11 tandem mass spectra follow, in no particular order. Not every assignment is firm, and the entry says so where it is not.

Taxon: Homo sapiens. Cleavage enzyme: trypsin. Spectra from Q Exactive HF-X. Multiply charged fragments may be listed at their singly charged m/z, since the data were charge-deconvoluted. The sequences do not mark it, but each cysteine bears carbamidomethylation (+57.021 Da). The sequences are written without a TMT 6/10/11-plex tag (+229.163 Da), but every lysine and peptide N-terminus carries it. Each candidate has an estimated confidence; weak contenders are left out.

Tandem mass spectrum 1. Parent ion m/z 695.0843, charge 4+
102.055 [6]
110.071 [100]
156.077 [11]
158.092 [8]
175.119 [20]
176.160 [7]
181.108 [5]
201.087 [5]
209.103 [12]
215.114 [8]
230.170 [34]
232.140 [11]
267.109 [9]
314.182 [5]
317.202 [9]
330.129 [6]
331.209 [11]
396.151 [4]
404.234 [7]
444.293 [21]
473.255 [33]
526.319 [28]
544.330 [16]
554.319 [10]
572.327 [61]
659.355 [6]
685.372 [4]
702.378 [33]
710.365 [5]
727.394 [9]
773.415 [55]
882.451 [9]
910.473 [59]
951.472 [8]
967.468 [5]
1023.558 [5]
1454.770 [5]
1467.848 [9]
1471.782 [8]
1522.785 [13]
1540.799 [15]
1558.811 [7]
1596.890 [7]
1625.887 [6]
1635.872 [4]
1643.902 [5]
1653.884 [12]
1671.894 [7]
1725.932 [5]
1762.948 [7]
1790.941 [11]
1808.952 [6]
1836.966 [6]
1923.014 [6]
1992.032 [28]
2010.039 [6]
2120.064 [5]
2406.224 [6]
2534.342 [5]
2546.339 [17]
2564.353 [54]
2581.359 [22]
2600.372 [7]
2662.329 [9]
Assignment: SSS(ph)VSS(ph)QEEKSLHAEELVGR, strong
Modified residues: phosphorylation on S3 and phosphorylation on S6 | Chemical formula: C104[13C]8H189N29[15N]2O46P2 | Calculated mass: 2776.3087 Da | Residues whose order the peaks leave open: S3-Q7, K10-S11
Explained peaks: 102.055 = Imm-E; 110.071 = Imm-H; 158.092 = y1-NH3; 175.119 = y1; 181.108 = internal HA-CO; 201.087 = internal AE; 209.103 = internal HA; 215.114 = y2-NH3; 230.170 = intact tag; 232.140 = y2; 314.182 = y3-NH3; 317.202 = b1; 330.129 = internal AEE; 331.209 = y3; 404.234 = b2; 444.293 = y4; 473.255 = b3-H3PO4; 572.327 = b4-H3PO4; 659.355 = b5-H3PO4; 702.378 = y6; 773.415 = y7; 910.473 = y8; 1023.558 = y9; 1467.848 = y11; 1596.890 = y12; 1725.932 = y13; 1836.966 = y14-NH3; 1923.014 = y15-H3PO4; 2010.039 = y16-H3PO4

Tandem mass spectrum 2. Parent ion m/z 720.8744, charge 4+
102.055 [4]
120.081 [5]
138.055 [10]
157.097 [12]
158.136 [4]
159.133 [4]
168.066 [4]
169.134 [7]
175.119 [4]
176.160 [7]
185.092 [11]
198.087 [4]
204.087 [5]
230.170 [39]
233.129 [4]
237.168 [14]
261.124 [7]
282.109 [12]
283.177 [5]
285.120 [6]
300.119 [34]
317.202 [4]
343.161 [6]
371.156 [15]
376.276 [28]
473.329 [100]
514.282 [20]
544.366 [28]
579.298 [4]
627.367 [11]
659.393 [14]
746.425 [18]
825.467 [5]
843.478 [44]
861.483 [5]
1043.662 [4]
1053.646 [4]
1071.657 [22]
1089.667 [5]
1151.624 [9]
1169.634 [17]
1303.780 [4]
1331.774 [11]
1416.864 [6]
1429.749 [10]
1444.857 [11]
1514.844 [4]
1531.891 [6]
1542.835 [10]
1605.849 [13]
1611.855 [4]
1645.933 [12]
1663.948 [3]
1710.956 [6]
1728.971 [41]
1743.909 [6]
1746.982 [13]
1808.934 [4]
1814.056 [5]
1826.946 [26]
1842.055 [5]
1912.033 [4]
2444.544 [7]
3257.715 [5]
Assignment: SNT(ph)ISKPYISNT(ph)LPSDAPK, moderate; else SNT(ph)ISKPYIS(ph)NTLPSDAPK, very weak
Same sequence; the site is what is uncertain.
Explained peaks, taking the likeliest candidate: 157.097 = internal PS-CO; 185.092 = internal PS; 230.170 = intact tag; 233.129 = internal PY-CO; 237.168 = y2++; 261.124 = internal PY; 282.109 = internal PSD-H2O; 300.119 = internal PSD; 317.202 = b1; 371.156 = internal PSDA; 376.276 = y1; 473.329 = y2; 514.282 = b3-H3PO4; 544.366 = y3; 627.367 = b4-H3PO4; 659.393 = y4; 746.425 = y5; 825.467 = y6-H2O; 843.478 = y6; 1071.657 = b6-H3PO4; 1151.624 = b6-H2O; 1169.634 = b6; 1331.774 = b8-H3PO4; 1429.749 = b8; 1444.857 = b9-H3PO4; 1514.844 = a9; 1531.891 = b10-H3PO4; 1542.835 = b9; 1611.855 = b10-H2O; 1645.933 = b11-H3PO4; 1743.909 = b11; 1826.946 = b12-H3PO4

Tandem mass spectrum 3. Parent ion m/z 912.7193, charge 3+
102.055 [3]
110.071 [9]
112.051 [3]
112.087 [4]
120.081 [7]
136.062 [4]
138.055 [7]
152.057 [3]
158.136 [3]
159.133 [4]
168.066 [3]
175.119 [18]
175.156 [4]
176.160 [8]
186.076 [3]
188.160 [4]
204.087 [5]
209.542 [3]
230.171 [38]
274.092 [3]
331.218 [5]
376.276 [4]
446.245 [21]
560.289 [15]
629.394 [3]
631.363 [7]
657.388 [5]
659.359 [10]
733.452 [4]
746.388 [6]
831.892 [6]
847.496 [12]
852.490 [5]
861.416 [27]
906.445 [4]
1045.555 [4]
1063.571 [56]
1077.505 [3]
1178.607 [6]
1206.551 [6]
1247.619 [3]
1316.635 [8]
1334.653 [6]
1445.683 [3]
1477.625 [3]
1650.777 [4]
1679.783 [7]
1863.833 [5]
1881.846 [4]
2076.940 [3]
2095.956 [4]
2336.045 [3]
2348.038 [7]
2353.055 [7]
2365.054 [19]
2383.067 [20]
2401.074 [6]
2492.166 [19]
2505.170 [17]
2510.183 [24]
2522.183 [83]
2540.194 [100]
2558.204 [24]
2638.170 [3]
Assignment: TDNVSDFS(ph)ESS(ph)DSENSNKR, moderate; else TDNVSDFS(ph)ES(ph)SDSENSNKR, very weak
Same sequence; the site is what is uncertain.
Explained peaks, taking the likeliest candidate: 102.055 = Imm-E; 112.087 = Imm-R-NH3; 120.081 = Imm-F; 175.119 = y1; 230.171 = intact tag; 331.218 = b1; 446.245 = b2; 560.289 = b3; 629.394 = y3-NH3; 631.363 = a4; 659.359 = b4; 733.452 = y4; 746.388 = b5; 847.496 = y5; 861.416 = b6; 1045.555 = y7-H2O; 1063.571 = y7; 1077.505 = b8-H3PO4; 1178.607 = y8; 1206.551 = b9-H3PO4; 1247.619 = y9-H3PO4; 1334.653 = y10-H3PO4

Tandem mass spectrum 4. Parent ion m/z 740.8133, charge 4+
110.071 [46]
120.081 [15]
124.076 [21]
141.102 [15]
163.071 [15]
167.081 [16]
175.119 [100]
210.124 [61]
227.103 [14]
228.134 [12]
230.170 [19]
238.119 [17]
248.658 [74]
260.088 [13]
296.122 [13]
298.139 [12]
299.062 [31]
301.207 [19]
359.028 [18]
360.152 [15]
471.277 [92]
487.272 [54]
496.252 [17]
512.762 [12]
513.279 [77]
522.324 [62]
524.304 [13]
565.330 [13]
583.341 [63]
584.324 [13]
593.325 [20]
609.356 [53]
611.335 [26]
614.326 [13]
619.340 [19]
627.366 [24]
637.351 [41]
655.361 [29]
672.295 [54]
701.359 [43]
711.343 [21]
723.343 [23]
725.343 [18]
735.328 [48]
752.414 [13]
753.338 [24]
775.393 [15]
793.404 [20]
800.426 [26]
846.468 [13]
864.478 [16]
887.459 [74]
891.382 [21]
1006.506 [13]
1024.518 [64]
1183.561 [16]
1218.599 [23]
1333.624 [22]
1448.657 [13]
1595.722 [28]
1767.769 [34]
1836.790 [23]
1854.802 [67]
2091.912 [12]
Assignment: ATS(ph)PSSS(ph)VSGDFDDGHHSVSTPGPSR, weak; else ATS(ph)PSS(ph)SVSGDFDDGHHSVSTPGPSR, very weak; else ATS(ph)PSSSVS(ph)GDFDDGHHSVSTPGPSR, very weak
Same sequence; the site is what is uncertain.
Explained peaks, taking the likeliest candidate: 110.071 = Imm-H; 120.081 = Imm-F; 175.119 = y1; 230.170 = intact tag; 260.088 = internal SGD; 301.207 = b1; 471.277 = b3-H3PO4; 496.252 = y5-NH3; 512.762 = y10++; 513.279 = y5; 614.326 = y6; 655.361 = b5-H3PO4; 701.359 = y7; 725.343 = a5; 735.328 = b5-H2O; 753.338 = b5; 800.426 = y8; 887.459 = y9; 1006.506 = y10-H2O; 1024.518 = y10; 1218.599 = y12; 1333.624 = y13; 1448.657 = y14; 1595.722 = y15; 1767.769 = y17; 1836.790 = y18-H2O; 1854.802 = y18

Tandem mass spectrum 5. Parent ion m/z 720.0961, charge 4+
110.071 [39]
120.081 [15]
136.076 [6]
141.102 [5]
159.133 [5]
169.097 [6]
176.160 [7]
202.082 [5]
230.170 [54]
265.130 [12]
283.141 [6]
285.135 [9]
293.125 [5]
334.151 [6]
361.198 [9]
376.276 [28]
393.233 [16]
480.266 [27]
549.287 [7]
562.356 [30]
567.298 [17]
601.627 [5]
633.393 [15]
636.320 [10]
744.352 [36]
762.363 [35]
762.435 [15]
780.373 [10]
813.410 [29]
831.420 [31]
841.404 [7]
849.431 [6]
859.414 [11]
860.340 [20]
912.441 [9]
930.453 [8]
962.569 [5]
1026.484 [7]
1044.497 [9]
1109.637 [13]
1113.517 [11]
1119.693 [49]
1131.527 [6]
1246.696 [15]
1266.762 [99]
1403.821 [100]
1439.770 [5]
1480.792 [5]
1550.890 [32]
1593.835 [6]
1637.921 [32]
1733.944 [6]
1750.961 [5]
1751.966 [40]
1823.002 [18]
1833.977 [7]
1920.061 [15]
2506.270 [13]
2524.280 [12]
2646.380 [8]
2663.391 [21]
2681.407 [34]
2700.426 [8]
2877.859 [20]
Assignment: YSSS(ph)GS(ph)PANSFHFKEAWK, weak; else YSSS(ph)GSPANS(ph)FHFKEAWK, very weak; else YSSSGS(ph)PANS(ph)FHFKEAWK, very weak
Same sequence; the site is what is uncertain.
Explained peaks, taking the likeliest candidate: 110.071 = Imm-H; 120.081 = Imm-F; 136.076 = Imm-Y; 141.102 = internal PA-CO; 169.097 = internal PA; 202.082 = internal NS; 230.170 = intact tag; 283.141 = internal PAN; 285.135 = internal FH; 376.276 = y1; 393.233 = b1; 480.266 = b2; 549.287 = b3-H2O; 562.356 = y2; 567.298 = b3; 633.393 = y3; 636.320 = b4-H3PO4; 762.435 = y4; 860.340 = b6-H3PO4; 1119.693 = y5; 1266.762 = y6; 1403.821 = y7; 1550.890 = y8; 1637.921 = y9; 1733.944 = y10-H2O; 1751.966 = y10; 1823.002 = y11; 1920.061 = y12

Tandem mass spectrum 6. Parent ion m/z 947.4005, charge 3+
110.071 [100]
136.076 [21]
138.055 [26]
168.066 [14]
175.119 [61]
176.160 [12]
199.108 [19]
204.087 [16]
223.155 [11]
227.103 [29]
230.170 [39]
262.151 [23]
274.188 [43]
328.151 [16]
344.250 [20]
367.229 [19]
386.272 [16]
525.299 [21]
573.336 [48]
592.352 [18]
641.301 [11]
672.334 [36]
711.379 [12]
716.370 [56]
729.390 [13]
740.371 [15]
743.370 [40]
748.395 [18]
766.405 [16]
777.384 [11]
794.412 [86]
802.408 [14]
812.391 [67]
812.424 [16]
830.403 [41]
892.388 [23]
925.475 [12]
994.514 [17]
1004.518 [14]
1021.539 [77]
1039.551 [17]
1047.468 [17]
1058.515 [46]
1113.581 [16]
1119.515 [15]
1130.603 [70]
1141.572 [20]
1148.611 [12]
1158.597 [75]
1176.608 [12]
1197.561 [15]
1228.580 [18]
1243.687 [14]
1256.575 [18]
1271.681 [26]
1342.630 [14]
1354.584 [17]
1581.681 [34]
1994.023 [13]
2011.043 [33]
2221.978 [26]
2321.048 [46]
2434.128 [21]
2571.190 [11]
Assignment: HTGM(ox)ASIDSS(ph)APETTSDSS(ph)PTLSR, very weak; else HTGM(ox)ASIDSSAPETTS(ph)DSS(ph)PTLSR, very weak; else HTGM(ox)ASIDS(ph)SAPETTSDSS(ph)PTLSR, very weak; else HTGM(ox)ASIDSSAPETT(ph)SDSS(ph)PTLSR, very weak
Same sequence; the site is what is uncertain.
Explained peaks, taking the likeliest candidate: 110.071 = Imm-H; 175.119 = y1; 230.170 = intact tag; 262.151 = y2; 328.151 = internal PET; 367.229 = b1; 525.299 = b3; 573.336 = y5; 672.334 = b4; 729.390 = y7-H3PO4; 743.370 = b5; 766.405 = b6-CH4SO; 802.408 = a6; 812.391 = b6-H2O; 830.403 = b6; 925.475 = b7-H2O; 994.514 = b8-CH4SO; 1058.515 = b8

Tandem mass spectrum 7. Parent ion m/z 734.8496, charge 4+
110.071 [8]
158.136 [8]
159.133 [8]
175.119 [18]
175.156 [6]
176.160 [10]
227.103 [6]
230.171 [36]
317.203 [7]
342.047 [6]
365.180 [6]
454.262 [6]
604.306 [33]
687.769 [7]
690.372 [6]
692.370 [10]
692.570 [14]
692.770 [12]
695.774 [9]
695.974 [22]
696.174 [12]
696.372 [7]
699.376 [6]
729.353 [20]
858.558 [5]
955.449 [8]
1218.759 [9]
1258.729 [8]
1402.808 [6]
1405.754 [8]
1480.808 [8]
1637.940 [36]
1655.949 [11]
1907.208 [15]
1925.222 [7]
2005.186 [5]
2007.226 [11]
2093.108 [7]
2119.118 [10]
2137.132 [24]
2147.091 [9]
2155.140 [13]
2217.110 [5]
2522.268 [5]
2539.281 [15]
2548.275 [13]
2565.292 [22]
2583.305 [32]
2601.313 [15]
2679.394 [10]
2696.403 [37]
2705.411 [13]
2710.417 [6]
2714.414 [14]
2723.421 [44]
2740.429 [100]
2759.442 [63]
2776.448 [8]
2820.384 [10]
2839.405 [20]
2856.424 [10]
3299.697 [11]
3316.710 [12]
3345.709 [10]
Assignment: SHT(ph)SSNYDSYKKS(ph)PGSTSR, very weak; else SHTSS(ph)NYDSYKKS(ph)PGSTSR, very weak; else SHTS(ph)SNYDSYKKS(ph)PGSTSR, very weak; else SHT(ph)S(ph)SNYDSYKKSPGSTSR, very weak
Same sequence; the site is what is uncertain.
Explained peaks, taking the likeliest candidate: 110.071 = Imm-H; 175.119 = y1; 230.171 = intact tag; 317.203 = b1; 454.262 = b2; 604.306 = y6; 1637.940 = y11-H3PO4

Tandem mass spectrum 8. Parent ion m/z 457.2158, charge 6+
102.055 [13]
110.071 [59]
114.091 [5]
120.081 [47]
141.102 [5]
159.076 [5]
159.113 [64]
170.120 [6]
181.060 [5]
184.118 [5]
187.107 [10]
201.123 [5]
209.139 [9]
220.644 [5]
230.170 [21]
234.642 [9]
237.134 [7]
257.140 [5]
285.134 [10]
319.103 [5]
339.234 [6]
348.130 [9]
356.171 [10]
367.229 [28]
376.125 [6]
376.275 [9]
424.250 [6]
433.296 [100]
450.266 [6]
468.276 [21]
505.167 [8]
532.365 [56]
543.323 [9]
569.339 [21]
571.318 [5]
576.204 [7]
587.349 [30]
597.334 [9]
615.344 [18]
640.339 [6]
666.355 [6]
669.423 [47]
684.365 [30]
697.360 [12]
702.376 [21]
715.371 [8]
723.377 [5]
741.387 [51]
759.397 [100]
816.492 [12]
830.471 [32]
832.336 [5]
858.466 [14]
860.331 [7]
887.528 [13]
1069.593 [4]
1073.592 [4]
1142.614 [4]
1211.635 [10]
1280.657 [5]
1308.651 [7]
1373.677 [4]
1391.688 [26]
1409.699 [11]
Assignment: HTFSGVAS(ph)VESSS(ph)GEAFHVGK, very weak; else HTFSGVAS(ph)VES(ph)SSGEAFHVGK, very weak; else HTFSGVASVESS(ph)S(ph)GEAFHVGK, very weak; else HTFSGVASVES(ph)SS(ph)GEAFHVGK, very weak
Same sequence; the site is what is uncertain.
Explained peaks, taking the likeliest candidate: 102.055 = Imm-E; 110.071 = Imm-H; 120.081 = Imm-F; 184.118 = b1++; 209.139 = internal HV-CO; 230.170 = intact tag; 234.642 = b2++; 237.134 = internal HV; 257.140 = internal FH-CO; 285.134 = internal FH; 339.234 = a1; 356.171 = internal AFH; 367.229 = b1; 376.275 = y1; 433.296 = y2; 450.266 = b2-H2O; 468.276 = b2; 532.365 = y3; 587.349 = a3; 597.334 = b3-H2O; 615.344 = b3; 669.423 = y4; 684.365 = b4-H2O; 702.376 = b4; 741.387 = b5-H2O; 759.397 = b5; 816.492 = y5; 830.471 = a6; 858.466 = b6; 887.528 = y6; 1073.592 = y8; 1142.614 = y9-H3PO4

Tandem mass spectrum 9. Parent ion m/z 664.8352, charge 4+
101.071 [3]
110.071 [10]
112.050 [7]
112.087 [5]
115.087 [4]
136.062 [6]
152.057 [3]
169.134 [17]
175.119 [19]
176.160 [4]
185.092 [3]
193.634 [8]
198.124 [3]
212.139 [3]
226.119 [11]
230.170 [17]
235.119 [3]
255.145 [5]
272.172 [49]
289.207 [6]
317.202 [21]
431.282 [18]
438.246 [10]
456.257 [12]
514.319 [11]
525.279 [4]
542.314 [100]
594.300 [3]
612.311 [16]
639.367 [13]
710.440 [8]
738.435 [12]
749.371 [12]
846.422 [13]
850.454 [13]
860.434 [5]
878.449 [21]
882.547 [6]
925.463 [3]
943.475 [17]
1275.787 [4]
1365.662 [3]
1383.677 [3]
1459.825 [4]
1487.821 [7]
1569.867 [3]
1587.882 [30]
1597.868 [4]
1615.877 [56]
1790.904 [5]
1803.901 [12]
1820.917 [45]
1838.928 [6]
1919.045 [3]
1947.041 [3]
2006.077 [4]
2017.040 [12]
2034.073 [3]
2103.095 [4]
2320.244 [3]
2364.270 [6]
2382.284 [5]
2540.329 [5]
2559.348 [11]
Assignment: SPQPVPSPRPQSQPPHSS(ph)PSPR, strong
Modified residues: phosphorylation on S18 | Chemical formula: C109[13C]4H180N34[15N]O37P | Calculated mass: 2655.3122 Da | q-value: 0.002 | Residues whose order the peaks leave open: P2-Q3, P6-S12, P14-H16, P19-S20
Explained peaks: 101.071 = Imm-Q; 110.071 = Imm-H; 112.087 = Imm-R-NH3; 175.119 = y1; 185.092 = internal PS; 198.124 = internal PQ-CO; 226.119 = internal PQ; 230.170 = intact tag; 235.119 = internal PH; 255.145 = y2-NH3; 272.172 = y2; 289.207 = a1; 317.202 = b1; 438.246 = y4-H2O; 456.257 = y4; 514.319 = a3; 542.314 = b3; 612.311 = y6-H3PO4; 639.367 = b4; 710.440 = a5; 738.435 = b5; 749.371 = y7-H3PO4; 846.422 = y8-H3PO4; 943.475 = y9-H3PO4; 1383.677 = y13-H3PO4; 1459.825 = a12; 1487.821 = b12; 1587.882 = a13; 1597.868 = b13-H2O; 1615.877 = b13; 1820.917 = y17-H3PO4; 1919.045 = a16; 1947.041 = b16; 2006.077 = a17; 2017.040 = b17-NH3; 2034.073 = b17; 2103.095 = b18-H3PO4

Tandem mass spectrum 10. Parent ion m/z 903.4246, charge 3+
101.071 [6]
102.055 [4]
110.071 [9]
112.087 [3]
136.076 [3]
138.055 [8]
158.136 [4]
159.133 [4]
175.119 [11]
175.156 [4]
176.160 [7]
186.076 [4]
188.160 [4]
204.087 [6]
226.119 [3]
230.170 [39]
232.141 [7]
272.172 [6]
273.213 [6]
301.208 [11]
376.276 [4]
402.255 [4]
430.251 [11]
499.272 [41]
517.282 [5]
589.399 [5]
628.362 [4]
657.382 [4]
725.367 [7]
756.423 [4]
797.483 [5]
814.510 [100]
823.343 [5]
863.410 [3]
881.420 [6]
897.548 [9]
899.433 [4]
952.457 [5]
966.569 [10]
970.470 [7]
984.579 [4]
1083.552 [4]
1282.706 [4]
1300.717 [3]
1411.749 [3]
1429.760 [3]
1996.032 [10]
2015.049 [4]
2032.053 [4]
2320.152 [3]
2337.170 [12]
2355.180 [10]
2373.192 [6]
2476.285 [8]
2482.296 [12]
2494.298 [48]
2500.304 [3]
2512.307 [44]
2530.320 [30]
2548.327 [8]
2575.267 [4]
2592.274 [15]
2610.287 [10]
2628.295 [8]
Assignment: AES(ph)PESSAIESTQST(ph)PQKGR, strong; else AES(ph)PESSAIESTQS(ph)TPQKGR, very weak
Same sequence; the site is what is uncertain.
Modified residues: phosphorylation on S3 and phosphorylation on T15 | Chemical formula: C100[13C]8H182N28[15N]2O46P2 | Calculated mass: 2707.2509 Da | Residues whose order the peaks leave open: S3-E5, S6-T15, P16-Q17
Explained peaks, taking the likeliest candidate: 101.071 = Imm-Q; 102.055 = Imm-E; 112.087 = Imm-R-NH3; 175.119 = y1; 230.170 = intact tag; 232.141 = y2; 273.213 = a1; 301.208 = b1; 402.255 = a2; 430.251 = b2; 499.272 = b3-H3PO4; 589.399 = y3; 725.367 = b5-H3PO4; 797.483 = y5-NH3; 814.510 = y5; 823.343 = b5; 897.548 = y6-H3PO4; 899.433 = b7-H3PO4; 970.470 = b8-H3PO4; 984.579 = y7-H3PO4; 1083.552 = b9-H3PO4; 1300.717 = y10-H3PO4; 1429.760 = y11-H3PO4

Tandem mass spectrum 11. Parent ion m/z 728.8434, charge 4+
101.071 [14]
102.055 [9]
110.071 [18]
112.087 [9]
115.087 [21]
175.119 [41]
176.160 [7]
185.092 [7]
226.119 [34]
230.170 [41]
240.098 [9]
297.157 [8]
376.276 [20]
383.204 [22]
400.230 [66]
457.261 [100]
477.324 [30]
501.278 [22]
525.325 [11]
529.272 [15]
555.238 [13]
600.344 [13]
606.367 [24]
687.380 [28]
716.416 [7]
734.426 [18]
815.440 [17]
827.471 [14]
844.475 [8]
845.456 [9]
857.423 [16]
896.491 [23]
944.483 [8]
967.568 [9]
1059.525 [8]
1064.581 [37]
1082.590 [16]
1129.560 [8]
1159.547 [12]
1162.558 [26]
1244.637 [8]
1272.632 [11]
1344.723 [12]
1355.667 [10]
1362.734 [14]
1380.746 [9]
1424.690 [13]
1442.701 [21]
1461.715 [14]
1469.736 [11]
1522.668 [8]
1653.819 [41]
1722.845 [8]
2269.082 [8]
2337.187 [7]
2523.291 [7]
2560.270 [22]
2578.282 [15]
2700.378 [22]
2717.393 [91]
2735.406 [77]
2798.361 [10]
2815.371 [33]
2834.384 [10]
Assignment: SGT(ph)PPRQGS(ph)ITSPQANEQSVTPQR, weak; else SGT(ph)PPRQGSITS(ph)PQANEQSVTPQR, very weak; else S(ph)GTPPRQGS(ph)ITSPQANEQSVTPQR, very weak; else S(ph)GTPPRQGSITS(ph)PQANEQSVTPQR, very weak
Same sequence; the site is what is uncertain.
Explained peaks, taking the likeliest candidate: 101.071 = Imm-Q; 102.055 = Imm-E; 112.087 = Imm-R-NH3; 175.119 = y1; 230.170 = intact tag; 297.157 = internal PQA; 383.204 = y3-NH3; 400.230 = y3; 457.261 = b3-H3PO4; 501.278 = y4; 555.238 = b3; 600.344 = y5; 687.380 = y6; 815.440 = y7; 944.483 = y8; 1129.560 = y10; 1159.547 = b9-H3PO4; 1272.632 = b10-H3PO4; 1424.690 = y13-NH3